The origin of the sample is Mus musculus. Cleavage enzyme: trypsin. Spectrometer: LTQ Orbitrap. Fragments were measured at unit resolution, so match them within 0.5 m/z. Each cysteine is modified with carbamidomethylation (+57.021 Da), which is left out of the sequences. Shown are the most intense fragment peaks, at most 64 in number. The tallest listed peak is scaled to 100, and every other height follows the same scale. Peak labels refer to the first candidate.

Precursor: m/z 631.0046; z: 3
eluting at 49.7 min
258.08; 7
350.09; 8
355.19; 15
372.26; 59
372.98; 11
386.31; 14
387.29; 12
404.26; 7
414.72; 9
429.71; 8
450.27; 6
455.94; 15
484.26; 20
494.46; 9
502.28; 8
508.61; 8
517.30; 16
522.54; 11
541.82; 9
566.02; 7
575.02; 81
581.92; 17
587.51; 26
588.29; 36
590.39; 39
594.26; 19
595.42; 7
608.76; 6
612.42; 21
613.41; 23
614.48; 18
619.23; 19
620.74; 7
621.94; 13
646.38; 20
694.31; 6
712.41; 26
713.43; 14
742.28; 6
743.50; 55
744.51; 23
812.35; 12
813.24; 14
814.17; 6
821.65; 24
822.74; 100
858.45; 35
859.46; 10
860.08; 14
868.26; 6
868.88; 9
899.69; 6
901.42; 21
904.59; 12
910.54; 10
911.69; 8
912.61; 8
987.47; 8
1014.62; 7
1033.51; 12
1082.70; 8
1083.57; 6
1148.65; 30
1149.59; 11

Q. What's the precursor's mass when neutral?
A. 1889.992 Da, the result of (m/z minus 1.00728) times 3.

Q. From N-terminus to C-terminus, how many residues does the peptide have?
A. Its length is 17 residues.

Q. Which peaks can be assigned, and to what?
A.
450.27 y4
646.38 y6
743.50 y7
372.26 y7^2+
858.45 y8
429.71 y8^2+
987.47 y9
494.46 y9^2+
588.29 y11^2+
822.74 y15^2+
904.59 b8
1033.51 b9
517.30 b9^2+
1148.65 b10
575.02 b10^2+
821.65 b15^2+
712.41 b13-18^2+
744.51 y7 iso1
859.46 y8 iso1
1149.59 b10 iso1

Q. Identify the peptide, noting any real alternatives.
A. LK(+6)PQENGMEDPPVSLPK(+6) [almost certain, 99%]

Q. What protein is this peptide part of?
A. Nucleolar protein 56 (Nop56, Q9D6Z1), residues 484 to 500.

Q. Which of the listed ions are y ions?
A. y4, y6, y7, y8, y9, y11 and y15.